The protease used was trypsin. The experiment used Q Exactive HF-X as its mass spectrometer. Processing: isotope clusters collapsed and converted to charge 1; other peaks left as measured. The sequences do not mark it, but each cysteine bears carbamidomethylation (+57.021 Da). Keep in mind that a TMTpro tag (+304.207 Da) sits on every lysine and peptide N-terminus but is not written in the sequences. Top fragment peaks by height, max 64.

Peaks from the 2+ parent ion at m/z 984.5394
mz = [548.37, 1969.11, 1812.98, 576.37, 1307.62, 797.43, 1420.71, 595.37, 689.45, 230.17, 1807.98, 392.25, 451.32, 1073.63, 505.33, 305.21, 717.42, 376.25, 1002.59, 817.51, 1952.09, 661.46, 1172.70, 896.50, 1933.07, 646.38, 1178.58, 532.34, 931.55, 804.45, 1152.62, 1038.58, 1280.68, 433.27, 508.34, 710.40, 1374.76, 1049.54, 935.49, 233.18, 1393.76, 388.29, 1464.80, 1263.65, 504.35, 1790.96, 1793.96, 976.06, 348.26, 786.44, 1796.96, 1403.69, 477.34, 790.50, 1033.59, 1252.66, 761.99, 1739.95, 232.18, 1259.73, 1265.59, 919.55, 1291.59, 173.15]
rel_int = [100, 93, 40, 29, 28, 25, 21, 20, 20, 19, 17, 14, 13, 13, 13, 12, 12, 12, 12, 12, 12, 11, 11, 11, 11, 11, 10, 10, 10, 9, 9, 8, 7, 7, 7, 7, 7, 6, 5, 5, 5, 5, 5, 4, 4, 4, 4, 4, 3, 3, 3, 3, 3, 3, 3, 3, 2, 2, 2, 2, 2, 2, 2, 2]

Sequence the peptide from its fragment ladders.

For precursor m/z 984.5394 and charge 2+: neutral mass 1967.064 Da.

Starting from water plus a proton (19.018), the y series reads from the C-terminus:
y1 451.32: +432.30 = K(+304.21)
y2 548.37: +97.05 = P
y3 661.46: +113.09 = L/I
y4 790.50: +129.04 = E
y5 919.55: +129.05 = E
y6 1033.59: +114.04 = N
The last y ion falls 934.48 short of MH+, which corresponds to a gap, not read here

b ions in order from the N-terminus, measured from a proton (1.007):
b1 376.25: +375.24 = A with the terminal +304.21
b2 433.27: +57.02 = G
b3 532.34: +99.07 = V
b4 646.38: +114.04 = N
b5 717.42: +71.04 = A
b6 804.45: +87.03 = S
b7 935.49: +131.04 = M
b8 1049.54: +114.05 = N
b9 1178.58: +129.04 = E
b10 1307.62: +129.04 = E
b11 1420.71: +113.09 = L/I
Whole peptide (MH+, less water) minus the last b ion: 529.35 = a gap (could be K(+304.21) + P, in either order)

matched_peptide = AGVNASMNEEIPK; calculated_mass = 1967.064 Da. Caveat: nothing in these steps tells L from I.

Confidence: 99%
Labelled peaks:
* 305.21 = tag ion
* 348.26 = a1+
* 376.25 = b1+
* 433.27 = b2+
* 451.32 = y1+
* 504.35 = a3+
* 532.34 = b3+
* 548.37 = y2+
* 646.38 = b4+
* 661.46 = y3+
* 717.42 = b5+
* 786.44 = b6-H2O+
* 790.50 = y4+
* 804.45 = b6+
* 919.55 = y5+
* 935.49 = b7+
* 1033.59 = y6+
* 1049.54 = b8+
* 1178.58 = b9+
* 1307.62 = b10+
* 1403.69 = b11-NH3+
* 1420.71 = b11+